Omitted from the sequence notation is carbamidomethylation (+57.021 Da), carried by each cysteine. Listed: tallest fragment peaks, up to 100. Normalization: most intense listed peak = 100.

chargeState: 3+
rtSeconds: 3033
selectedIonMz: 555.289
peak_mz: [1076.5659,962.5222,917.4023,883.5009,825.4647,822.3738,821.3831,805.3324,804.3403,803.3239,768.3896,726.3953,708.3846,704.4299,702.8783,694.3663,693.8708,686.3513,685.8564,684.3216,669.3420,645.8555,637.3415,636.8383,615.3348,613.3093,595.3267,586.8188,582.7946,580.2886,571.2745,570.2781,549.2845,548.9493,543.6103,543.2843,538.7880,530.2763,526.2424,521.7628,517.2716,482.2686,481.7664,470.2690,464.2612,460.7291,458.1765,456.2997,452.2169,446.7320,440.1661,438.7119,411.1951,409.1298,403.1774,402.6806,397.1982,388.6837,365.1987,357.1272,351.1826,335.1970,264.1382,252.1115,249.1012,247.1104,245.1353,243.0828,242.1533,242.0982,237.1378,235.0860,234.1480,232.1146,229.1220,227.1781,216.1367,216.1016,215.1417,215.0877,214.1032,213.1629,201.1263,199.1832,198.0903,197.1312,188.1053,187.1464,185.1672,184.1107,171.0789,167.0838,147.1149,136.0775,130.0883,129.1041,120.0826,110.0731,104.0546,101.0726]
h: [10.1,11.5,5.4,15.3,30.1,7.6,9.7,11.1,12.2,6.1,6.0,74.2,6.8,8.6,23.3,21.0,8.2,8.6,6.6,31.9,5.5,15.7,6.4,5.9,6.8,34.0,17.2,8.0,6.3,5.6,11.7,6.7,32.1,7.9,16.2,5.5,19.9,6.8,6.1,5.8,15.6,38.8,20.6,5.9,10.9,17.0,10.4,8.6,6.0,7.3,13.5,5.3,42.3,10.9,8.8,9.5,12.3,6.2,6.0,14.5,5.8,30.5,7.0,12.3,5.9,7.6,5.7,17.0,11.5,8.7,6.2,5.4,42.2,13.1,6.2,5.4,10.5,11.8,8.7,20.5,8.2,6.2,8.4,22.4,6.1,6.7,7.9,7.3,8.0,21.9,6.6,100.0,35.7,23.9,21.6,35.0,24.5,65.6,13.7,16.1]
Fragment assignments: 147.11 y1, 234.15 y2, 335.20 y3, 482.27 y4, 613.31 y5, 726.40 y6, 825.46 y7, 962.52 y8, 481.77 y8++, 1076.57 y9, 538.79 y9++, 595.33 y10++, 645.86 y11++, 702.88 y12++, 129.10 y1-H2O, 130.09 y1-NH3, 216.14 y2-H2O, 464.26 y4-H2O, 708.38 y6-H2O, 530.28 y9-NH3++, 586.82 y10-NH3++, 637.34 y11-NH3++, 693.87 y12-H2O++, 694.37 y12-NH3++, 242.10 b2-H2O, 243.08 b2-NH3, 357.13 b3-NH3, 458.18 b4-NH3, 570.28 b5-H2O, 684.32 b6-H2O, 821.38 b7-H2O, 822.37 b7-NH3, 411.20 b7-H2O++, 460.73 b8-H2O++, 517.27 b9-H2O++, 582.79 b10-H2O++, 101.07 a1, 232.11 a2, 549.28 prec-H2O+++, 185.17 int VL-CO, 187.15 int TL-CO, 188.11 int NT-CO, 197.13 int TL-H2O, 198.09 int NT-H2O, 213.16 int VL, 215.14 int TL, 216.10 int NT, 237.14 int HV, 245.14 int LM, 252.11 int NH, 351.18 int NHV, 365.20 int LNH, 104.05 imm(M), 110.07 imm(H), 120.08 imm(F)
Interpretation: QMNTLNHVLMFTSK
Estimated probability: 99%
Chemical formula: C72H118N20O21S2 | Backbone bonds with an ion: 12 of 13 | Source protein: DNA topoisomerase 4 subunit A (parC, A0AAW8RC34) | Organism: Carnobacterium divergens | Measured neutral mass: 1662.845 Da | Residues the ladder does not order: Q1-M2

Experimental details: Recorded for this sample: material: bacterial cells; medium: meat simulation medium; time: exponential growth phase. Digestion: trypsin. Instrument: Q Exactive HF-X; fragmentation: HCD.